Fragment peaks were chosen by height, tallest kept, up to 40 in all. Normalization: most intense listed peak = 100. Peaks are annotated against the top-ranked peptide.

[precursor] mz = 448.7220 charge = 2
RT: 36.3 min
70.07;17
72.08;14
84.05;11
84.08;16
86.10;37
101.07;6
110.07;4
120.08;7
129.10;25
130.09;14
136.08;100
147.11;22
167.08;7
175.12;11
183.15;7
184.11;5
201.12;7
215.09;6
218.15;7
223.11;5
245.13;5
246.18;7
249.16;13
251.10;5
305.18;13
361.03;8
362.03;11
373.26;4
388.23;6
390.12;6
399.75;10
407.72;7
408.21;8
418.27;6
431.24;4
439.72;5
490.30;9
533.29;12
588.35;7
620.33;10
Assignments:
- 147.11: y1 +K
- 246.18: y2 +V
- 490.30: y4 +PF
- 129.10: y1-H2O
- 130.09: y1-NH3
- 390.12: b3-NH3
- 101.07: a1
- 439.72: precursor-H2O 2+
- 70.07: immonium P
- 72.08: immonium V
- 84.05: immonium Q-NH3
- 84.08: immonium K-NH3
- 120.08: immonium F
Call: QMM[Oxidation]PFVK (favoured, 80%) / QM[Oxidation]MPFVK (outside chance, 20%)
Localization is not certain.
Precursor neutral mass: 895.429 Da

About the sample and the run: The sample analysed here came from Ectocarpus siliculosus. Conditions of this sample: strain: Ec32; material: histones from isolated nuclei; extract: acid-extracted histones, SDS-PAGE gel band, protease digest. The proteins were cleaved with trypsin. Instrument: Q Exactive HF-X, HCD.